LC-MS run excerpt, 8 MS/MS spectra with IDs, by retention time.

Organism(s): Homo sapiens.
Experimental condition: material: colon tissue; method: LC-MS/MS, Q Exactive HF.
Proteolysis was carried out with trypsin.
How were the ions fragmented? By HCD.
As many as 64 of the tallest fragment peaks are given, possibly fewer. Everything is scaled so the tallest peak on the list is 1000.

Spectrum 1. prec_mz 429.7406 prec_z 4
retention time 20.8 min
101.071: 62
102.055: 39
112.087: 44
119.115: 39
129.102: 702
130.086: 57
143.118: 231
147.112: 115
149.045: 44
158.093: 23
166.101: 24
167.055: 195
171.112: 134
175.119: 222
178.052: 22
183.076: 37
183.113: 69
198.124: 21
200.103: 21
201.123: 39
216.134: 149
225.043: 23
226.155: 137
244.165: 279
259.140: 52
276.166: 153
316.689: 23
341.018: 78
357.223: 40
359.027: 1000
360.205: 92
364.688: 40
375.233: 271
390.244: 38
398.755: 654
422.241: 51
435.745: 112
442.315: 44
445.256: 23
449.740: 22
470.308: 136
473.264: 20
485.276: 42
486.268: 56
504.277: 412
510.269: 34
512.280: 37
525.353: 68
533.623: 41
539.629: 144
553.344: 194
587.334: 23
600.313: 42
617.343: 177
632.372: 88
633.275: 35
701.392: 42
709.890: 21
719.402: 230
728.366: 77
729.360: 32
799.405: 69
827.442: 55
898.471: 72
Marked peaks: 175.119 -> y1 | 276.166 -> y2 | 375.233 -> y3 | 504.277 -> y4 | 632.372 -> y5 | 316.689 -> y5 2+ | 719.402 -> y6 | 360.205 -> y6 2+ | 445.256 -> y8 2+ | 473.264 -> y12 3+ | 539.629 -> y14 3+ | 171.112 -> b2 | 827.442 -> b7 | 898.471 -> b8 | 449.740 -> b8 2+ | 158.093 -> y1-NH3 | 259.140 -> y2-NH3 | 357.223 -> y3-H2O | 486.268 -> y4-H2O | 701.392 -> y6-H2O | 143.118 -> a2 | 101.071 -> imm(Q) | 102.055 -> imm(E) | 112.087 -> imm(R-NH3)
Leading candidate: VAQKREDAVSKEVTR 0.99
Modified residues: none

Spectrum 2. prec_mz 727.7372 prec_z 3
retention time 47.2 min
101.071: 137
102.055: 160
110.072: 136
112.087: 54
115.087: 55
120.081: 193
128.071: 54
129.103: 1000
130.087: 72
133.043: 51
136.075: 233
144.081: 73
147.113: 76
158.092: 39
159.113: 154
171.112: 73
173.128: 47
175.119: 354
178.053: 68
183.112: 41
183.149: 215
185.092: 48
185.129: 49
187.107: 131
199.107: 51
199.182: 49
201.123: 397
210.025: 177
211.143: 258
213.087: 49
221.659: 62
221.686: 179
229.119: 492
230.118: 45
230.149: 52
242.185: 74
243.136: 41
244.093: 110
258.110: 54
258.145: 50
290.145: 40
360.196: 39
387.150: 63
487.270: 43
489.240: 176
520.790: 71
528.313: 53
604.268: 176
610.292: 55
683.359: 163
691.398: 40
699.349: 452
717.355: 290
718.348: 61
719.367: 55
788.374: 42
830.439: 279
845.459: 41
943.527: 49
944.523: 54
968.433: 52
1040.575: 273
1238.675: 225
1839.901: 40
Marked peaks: 175.119 -> y1 | 360.196 -> y3 | 489.240 -> y4 | 604.268 -> y5 | 717.355 -> y6 | 830.439 -> y7 | 943.527 -> y8 | 1040.575 -> y9 | 520.790 -> y9 2+ | 1238.675 -> y11 | 229.119 -> b2 | 158.092 -> y1-NH3 | 699.349 -> y6-H2O | 201.123 -> a2 | 101.071 -> imm(Q) | 102.055 -> imm(E) | 112.087 -> imm(R-NH3) | 944.523 -> y8 M+1
Leading candidate: VELKDQTKPTPLILDEQGR isolated at M+1 0.90
Modified residues: none

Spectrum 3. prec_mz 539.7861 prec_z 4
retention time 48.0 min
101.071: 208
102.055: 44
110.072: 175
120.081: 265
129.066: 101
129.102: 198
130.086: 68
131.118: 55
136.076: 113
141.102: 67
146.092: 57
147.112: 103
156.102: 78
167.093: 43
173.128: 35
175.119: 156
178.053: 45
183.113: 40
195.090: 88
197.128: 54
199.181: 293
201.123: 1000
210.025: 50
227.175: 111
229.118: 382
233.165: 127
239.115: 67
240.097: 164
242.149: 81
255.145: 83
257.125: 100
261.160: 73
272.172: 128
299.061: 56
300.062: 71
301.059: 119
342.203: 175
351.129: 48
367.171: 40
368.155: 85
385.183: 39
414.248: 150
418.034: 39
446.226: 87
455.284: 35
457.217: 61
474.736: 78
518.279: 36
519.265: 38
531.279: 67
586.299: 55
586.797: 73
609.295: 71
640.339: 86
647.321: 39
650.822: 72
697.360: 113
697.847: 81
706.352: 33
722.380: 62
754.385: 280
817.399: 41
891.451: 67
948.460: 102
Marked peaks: 175.119 -> y1 | 272.172 -> y2 | 414.248 -> y4 | 640.339 -> y6 | 697.360 -> y7 | 754.385 -> y8 | 891.451 -> y9 | 446.226 -> y9 2+ | 948.460 -> y10 | 474.736 -> y10 2+ | 531.279 -> y11 2+ | 229.118 -> b2 | 342.203 -> b3 | 455.284 -> b4 | 255.145 -> y2-NH3 | 586.299 -> y12-H2O 2+ | 586.797 -> y12-NH3 2+ | 650.822 -> y13-NH3 2+ | 201.123 -> a2 | 199.181 -> int(IL-CO) | 227.175 -> int(IL) | 242.149 -> int(LQ) | 257.125 -> int(QQ) | 385.183 -> int(QQQ) | 101.071 -> imm(Q) | 102.055 -> imm(E) | 110.072 -> imm(H)
Leading candidate: DILLQQQQQLGHGGPEAAPR 0.99
Modified residues: none

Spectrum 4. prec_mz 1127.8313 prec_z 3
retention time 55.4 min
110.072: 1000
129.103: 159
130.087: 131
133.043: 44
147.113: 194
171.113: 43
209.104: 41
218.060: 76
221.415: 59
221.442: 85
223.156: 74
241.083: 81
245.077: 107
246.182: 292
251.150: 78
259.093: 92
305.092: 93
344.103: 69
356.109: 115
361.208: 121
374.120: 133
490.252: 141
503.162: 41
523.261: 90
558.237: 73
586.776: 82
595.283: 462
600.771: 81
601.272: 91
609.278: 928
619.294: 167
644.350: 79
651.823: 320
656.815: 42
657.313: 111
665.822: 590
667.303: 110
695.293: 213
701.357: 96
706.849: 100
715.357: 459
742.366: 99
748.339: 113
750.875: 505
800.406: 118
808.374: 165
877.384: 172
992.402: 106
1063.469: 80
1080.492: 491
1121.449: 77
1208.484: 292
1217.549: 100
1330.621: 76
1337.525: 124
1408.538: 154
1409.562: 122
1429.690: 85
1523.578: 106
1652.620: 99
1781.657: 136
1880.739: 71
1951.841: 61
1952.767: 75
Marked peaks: 147.113 -> y1 | 246.182 -> y2 | 361.208 -> y3 | 490.252 -> y4 | 619.294 -> y5 | 748.339 -> y6 | 877.384 -> y7 | 992.402 -> y8 | 1121.449 -> y9 | 1208.484 -> y10 | 1337.525 -> y11 | 1408.538 -> y12 | 1523.578 -> y13 | 1652.620 -> y14 | 1781.657 -> y15 | 1880.739 -> y16 | 218.060 -> b2 | 305.092 -> b3 | 558.237 -> b6 | 695.293 -> b7 | 808.374 -> b8 | 1080.492 -> b11 | 1217.549 -> b12 | 609.278 -> b12 2+ | 1330.621 -> b13 | 665.822 -> b13 2+ | 1429.690 -> b14 | 715.357 -> b14 2+ | 750.875 -> b15 2+ | 800.406 -> b16 2+ | 129.103 -> y1-H2O | 130.087 -> y1-NH3 | 601.272 -> y5-H2O | 344.103 -> b4-H2O | 1063.469 -> b11-NH3 | 600.771 -> b12-NH3 2+ | 656.815 -> b13-H2O 2+ | 657.313 -> b13-NH3 2+ | 706.849 -> b14-NH3 2+ | 742.366 -> b15-NH3 2+ | 133.043 -> a1 | 667.303 -> a7 | 171.113 -> int(VA) | 223.156 -> int(HI-CO) | 241.083 -> int(EE-H2O) | 245.077 -> int(ED) | 251.150 -> int(HI) | 259.093 -> int(EE) | 356.109 -> int(EED-H2O) | 374.120 -> int(EED) | 503.162 -> int(EDEE) | 110.072 -> imm(H)
Leading candidate: C(+57.02)GSGPVHISGQHLVAVEEDAESEDEEEEDVK isolated at M+1 0.90
Modified residues: carbamidomethylation on C1

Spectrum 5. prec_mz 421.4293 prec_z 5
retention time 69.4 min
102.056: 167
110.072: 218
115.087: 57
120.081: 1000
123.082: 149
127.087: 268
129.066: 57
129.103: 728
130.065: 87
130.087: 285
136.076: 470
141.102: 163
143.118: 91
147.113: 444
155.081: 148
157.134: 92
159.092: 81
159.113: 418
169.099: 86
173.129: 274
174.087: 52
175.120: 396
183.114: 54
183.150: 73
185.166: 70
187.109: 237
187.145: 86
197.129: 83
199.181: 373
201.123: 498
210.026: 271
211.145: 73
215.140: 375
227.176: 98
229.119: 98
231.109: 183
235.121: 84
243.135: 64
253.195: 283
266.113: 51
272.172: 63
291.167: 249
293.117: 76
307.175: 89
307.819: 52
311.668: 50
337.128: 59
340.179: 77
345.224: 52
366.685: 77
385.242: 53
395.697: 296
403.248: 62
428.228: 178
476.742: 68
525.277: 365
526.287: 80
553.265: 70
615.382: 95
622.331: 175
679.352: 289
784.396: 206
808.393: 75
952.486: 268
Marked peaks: 147.113 -> y1 | 291.167 -> y3 | 428.228 -> y4 | 525.277 -> y5 | 622.331 -> y6 | 311.668 -> y6 2+ | 679.352 -> y7 | 340.179 -> y7 2+ | 808.393 -> y8 | 784.396 -> b7 | 129.103 -> y1-H2O | 130.087 -> y1-NH3 | 187.109 -> y2-NH3 | 395.697 -> y8-H2O 2+ | 952.486 -> b9-H2O | 476.742 -> b9-H2O 2+ | 174.087 -> a2 | 102.056 -> imm(E) | 110.072 -> imm(H)
Leading candidate: NSDRTPLVSVLLEGPPHSGK 0.90
Modified residues: none

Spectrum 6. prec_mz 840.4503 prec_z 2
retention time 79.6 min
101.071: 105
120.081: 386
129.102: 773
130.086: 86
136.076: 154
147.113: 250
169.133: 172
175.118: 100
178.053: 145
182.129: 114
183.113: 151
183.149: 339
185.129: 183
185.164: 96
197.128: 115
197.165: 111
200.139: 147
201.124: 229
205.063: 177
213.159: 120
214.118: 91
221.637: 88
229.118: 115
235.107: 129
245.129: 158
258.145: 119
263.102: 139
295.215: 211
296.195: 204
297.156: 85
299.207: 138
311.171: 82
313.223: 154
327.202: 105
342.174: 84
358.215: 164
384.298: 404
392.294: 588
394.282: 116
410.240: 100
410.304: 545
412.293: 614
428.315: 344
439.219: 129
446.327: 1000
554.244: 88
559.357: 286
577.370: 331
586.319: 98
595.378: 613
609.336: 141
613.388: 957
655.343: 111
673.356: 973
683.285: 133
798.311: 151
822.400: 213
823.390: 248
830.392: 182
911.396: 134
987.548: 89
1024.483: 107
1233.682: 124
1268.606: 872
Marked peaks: 147.113 -> y1 | 439.219 -> y3 | 554.244 -> y4 | 683.285 -> y5 | 798.311 -> y6 | 911.396 -> y7 | 1024.483 -> y8 | 1268.606 -> y10 | 200.139 -> b2 | 313.223 -> b3 | 412.293 -> b4 | 129.102 -> y1-H2O | 130.086 -> y1-NH3 | 258.145 -> y2-H2O | 182.129 -> b2-H2O | 183.113 -> b2-NH3 | 295.215 -> b3-H2O | 296.195 -> b3-NH3 | 394.282 -> b4-H2O | 384.298 -> a4 | 358.215 -> int(PFL) | 586.319 -> int(PFLLD) | 120.081 -> imm(F) | 136.076 -> imm(Y)
Leading candidate: KALVPFLLDEDYEK 0.99
Modified residues: none

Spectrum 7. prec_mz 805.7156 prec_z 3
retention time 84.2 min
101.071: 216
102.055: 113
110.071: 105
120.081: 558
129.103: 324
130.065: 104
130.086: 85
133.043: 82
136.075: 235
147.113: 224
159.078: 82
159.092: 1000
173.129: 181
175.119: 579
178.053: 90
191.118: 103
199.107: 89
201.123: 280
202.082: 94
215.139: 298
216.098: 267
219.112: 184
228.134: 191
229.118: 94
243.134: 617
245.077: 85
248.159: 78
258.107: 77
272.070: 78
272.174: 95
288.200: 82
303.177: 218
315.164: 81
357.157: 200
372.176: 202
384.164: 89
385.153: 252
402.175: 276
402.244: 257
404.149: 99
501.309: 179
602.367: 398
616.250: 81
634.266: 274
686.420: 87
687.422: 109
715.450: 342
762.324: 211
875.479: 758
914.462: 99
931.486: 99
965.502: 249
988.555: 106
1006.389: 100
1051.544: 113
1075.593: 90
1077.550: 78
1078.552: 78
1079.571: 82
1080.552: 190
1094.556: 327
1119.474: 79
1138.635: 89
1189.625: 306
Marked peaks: 175.119 -> y1 | 303.177 -> y2 | 402.244 -> y3 | 501.309 -> y4 | 602.367 -> y5 | 715.450 -> y6 | 875.479 -> y7 | 988.555 -> y8 | 1075.593 -> y9 | 1189.625 -> y10 | 315.164 -> int(SVQ) | 101.071 -> imm(Q) | 102.055 -> imm(E) | 120.081 -> imm(F) | 133.043 -> imm(C(cam))
Leading candidate: (+43.01)-M(+15.99)GFC(+57.02)SVQEDINSLC(+57.02)LTVVQR 0.90
Modified residues: carbamylation on the N-terminus, oxidation on M1, carbamidomethylation on C4 and carbamidomethylation on C14

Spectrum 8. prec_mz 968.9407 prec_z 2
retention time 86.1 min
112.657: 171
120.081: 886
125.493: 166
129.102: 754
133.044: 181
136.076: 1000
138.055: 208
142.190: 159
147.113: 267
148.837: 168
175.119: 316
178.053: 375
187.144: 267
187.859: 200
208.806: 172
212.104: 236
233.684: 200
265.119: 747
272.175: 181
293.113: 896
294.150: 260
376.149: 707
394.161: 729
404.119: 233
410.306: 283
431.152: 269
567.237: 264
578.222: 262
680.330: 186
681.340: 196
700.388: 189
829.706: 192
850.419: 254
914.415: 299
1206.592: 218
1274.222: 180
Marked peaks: 147.113 -> y1 | 294.150 -> y2 | 567.237 -> y5 | 680.330 -> y6 | 914.415 -> y8 | 293.113 -> b2 | 394.161 -> b3 | 129.102 -> y1-H2O | 376.149 -> b3-H2O | 265.119 -> a2 | 120.081 -> imm(F) | 133.044 -> imm(C(cam)) | 136.076 -> imm(Y)
Leading candidate: YETLC(+57.02)NELSFLSDAM(+15.99)K 0.90
Modified residues: carbamidomethylation on C5 and oxidation on M15